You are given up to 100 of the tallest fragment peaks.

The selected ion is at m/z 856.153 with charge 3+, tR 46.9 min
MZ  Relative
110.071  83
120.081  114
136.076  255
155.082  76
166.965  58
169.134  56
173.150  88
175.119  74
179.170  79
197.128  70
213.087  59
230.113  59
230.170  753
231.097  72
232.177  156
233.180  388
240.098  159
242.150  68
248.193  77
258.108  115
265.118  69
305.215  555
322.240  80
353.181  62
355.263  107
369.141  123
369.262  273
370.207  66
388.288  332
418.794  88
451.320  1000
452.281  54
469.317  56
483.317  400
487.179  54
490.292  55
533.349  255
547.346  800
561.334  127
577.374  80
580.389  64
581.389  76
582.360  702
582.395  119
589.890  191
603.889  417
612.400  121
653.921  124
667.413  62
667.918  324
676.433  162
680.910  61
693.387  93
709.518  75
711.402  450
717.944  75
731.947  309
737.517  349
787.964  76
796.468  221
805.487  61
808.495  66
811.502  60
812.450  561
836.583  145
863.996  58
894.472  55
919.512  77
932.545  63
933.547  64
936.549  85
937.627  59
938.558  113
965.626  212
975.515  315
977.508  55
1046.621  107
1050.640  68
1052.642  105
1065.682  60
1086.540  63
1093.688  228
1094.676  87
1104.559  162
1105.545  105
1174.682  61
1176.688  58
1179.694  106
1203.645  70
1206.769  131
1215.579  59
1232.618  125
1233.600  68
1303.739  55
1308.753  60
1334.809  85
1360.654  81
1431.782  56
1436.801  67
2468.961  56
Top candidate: [TMTpro]-K[TMTpro]VEQLQQEYTEMK[TMTpro] - almost certain, 99%
Intensity explained: 58% | Source protein: E3 ubiquitin/ISG15 ligase TRIM25 (TRIM25, Q14258) | Position in protein: 237-249 | Taxon: Homo sapiens | Order not fixed by the main ion series: none
Fragment ions: imm(Y) at 136.076; internal-TE-H2O at 213.087; internal-EQ-CO at 230.113; internal-TE at 231.097; internal-EQ-H2O at 240.098; internal-QL at 242.150; internal-EQ at 258.108; internal-YT at 265.118; tag ion at 305.215; b1++ at 369.262; internal-QLQ at 370.207; b2++ at 418.794; y1 at 451.320; b3++ at 483.317; b4++ at 547.346; y2 at 582.360; b5++ at 603.889; b6++ at 667.918; y3-H2O at 693.387; a1 at 709.518; y3 at 711.402; b7++ at 731.947; b1 at 737.517; b8++ at 796.468; y4 at 812.450; b2 at 836.583; b10-H2O++ at 919.512; a3 at 937.627; b3 at 965.626; y5 at 975.515; y6-H2O at 1086.540; b4 at 1093.688; y6 at 1104.559; b5 at 1206.769; y7-NH3 at 1215.579; y7 at 1232.618

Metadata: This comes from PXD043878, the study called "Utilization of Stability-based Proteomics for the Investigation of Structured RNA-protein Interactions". Organism: Homo sapiens. Recorded for this sample: strain: LNCaP; material: nuclear lysate. The peptides result from digestion with trypsin. The peptide ions were fragmented by HCD; the mass spectrometer was Orbitrap Exploris 480.